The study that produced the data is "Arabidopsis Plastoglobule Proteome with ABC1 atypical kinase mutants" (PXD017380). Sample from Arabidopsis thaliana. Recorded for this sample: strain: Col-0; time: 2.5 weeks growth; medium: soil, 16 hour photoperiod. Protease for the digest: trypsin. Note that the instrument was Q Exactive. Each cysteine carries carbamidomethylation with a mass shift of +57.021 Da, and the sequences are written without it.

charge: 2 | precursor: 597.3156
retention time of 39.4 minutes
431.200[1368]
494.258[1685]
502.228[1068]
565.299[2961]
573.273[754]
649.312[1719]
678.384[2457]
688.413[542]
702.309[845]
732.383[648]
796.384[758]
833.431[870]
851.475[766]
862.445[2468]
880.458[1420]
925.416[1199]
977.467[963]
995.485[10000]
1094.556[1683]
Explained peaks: {"494.258": "y4", "502.228": "internal DW(ox)LA", "565.299": "y5", "678.384": "y6", "862.445": "y7-H2O", "880.458": "y7", "977.467": "y8-H2O", "995.485": "y8", "1094.556": "y9"}
Interpretation: VVDW(ox)LAAEFK (very likely)
PTMs: oxidation on W4
Calculated mass: 1192.6128 Da
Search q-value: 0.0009
Measured neutral mass: 1192.617 Da
Order not fixed by the main ion series: A7-K10